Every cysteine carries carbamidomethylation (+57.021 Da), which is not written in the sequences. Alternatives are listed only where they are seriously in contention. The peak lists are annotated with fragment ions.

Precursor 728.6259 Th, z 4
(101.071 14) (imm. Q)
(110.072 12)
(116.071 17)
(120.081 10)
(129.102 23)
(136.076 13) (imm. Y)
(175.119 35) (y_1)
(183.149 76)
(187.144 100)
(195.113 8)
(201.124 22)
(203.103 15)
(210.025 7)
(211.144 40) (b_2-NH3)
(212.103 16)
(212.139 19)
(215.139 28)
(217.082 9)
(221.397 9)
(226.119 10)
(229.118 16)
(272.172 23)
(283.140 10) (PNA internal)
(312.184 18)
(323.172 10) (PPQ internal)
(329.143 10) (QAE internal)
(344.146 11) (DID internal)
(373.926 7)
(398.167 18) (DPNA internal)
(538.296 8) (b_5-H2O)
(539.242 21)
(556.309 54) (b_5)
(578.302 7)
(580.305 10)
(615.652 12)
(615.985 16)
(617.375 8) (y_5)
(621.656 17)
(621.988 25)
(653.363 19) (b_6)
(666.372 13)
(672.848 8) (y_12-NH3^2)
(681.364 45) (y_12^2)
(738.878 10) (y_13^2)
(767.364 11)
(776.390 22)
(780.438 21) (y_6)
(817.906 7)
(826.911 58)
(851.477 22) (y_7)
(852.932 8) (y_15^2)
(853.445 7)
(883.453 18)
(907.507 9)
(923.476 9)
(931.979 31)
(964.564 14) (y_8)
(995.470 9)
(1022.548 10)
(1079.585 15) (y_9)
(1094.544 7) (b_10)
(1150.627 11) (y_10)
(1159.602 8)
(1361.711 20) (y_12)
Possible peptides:
1. KVQAEPPQTDIDLDPNADLAYNSLKR 99%
Modifications: none; Chemical formula: C126H203N35O44; Monoisotopic mass: 2910.4723 Da; Bond coverage: 13 of 25; Taxon: Homo sapiens; Measured neutral mass: 2910.474 Da; Order taken from the database: K1-E5, P7-D10, D12-L13, P15-N16, N22-K25

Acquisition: Organism of origin: Homo sapiens. The sample: material: colon tissue; method: LC-MS/MS, Q Exactive HF. Peptides were produced with trypsin as the protease. The fragments were produced by HCD.